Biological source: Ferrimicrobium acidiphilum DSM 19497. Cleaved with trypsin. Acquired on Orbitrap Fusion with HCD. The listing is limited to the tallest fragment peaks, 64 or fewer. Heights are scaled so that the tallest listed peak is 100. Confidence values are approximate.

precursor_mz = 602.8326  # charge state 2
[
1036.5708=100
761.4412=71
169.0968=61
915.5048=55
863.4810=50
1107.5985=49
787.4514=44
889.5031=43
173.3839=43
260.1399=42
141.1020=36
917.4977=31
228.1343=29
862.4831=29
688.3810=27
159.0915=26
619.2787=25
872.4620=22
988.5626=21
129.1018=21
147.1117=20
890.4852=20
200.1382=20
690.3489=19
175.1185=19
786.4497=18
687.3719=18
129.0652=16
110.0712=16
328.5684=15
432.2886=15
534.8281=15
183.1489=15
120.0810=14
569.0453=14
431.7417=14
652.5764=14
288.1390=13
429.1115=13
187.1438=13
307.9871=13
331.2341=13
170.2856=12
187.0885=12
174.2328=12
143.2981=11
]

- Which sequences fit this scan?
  {"PAFQSEITALK": 0.99}

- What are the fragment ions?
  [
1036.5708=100 y9
761.4412=71 y7
169.0968=61 b2
915.5048=55 ?
863.4810=50 ?
1107.5985=49 y10
787.4514=44 ?
889.5031=43 y8
173.3839=43 ?
260.1399=42 ?
141.1020=36 a2
917.4977=31 ?
228.1343=29 ?
862.4831=29 ?
688.3810=27 ?
159.0915=26 ?
619.2787=25 ?
872.4620=22 y8-NH3
988.5626=21 ?
129.1018=21 y1-H2O
147.1117=20 y1
890.4852=20 ?
200.1382=20 ?
690.3489=19 ?
175.1185=19 ?
786.4497=18 ?
687.3719=18 ?
129.0652=16 ?
110.0712=16 ?
328.5684=15 ?
432.2886=15 y4
534.8281=15 ?
183.1489=15 ?
120.0810=14 imm(F)
569.0453=14 ?
431.7417=14 ?
652.5764=14 ?
288.1390=13 ?
429.1115=13 ?
187.1438=13 ?
307.9871=13 ?
331.2341=13 y3
170.2856=12 ?
187.0885=12 ?
174.2328=12 ?
143.2981=11 ?
]

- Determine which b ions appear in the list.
  b2.